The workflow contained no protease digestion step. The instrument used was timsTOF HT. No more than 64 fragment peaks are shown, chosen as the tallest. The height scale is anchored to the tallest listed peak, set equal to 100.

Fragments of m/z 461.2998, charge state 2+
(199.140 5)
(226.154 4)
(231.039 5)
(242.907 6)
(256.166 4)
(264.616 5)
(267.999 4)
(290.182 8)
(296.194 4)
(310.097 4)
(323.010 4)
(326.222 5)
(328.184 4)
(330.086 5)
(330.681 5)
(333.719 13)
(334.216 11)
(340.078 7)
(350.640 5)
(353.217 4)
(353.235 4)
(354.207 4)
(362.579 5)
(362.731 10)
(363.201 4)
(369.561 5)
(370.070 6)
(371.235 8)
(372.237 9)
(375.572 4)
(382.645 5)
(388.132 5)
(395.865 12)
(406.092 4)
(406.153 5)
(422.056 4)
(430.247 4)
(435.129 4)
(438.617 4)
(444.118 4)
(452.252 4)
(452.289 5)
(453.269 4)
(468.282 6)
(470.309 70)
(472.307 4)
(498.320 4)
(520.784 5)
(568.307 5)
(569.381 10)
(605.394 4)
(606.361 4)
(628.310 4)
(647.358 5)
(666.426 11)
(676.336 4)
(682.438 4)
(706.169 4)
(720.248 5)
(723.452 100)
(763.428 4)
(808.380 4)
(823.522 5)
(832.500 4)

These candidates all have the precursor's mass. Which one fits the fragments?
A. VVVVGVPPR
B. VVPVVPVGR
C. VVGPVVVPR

C

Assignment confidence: almost certain, 99%
Explained peaks:
- y3, 371.235
- y4, 470.309
- y5, 569.381
- y6, 666.426
- y6(2+), 333.719
- y7, 723.452
- b3, 256.166
- b4, 353.217
- b5, 452.289
- y3-NH3, 354.207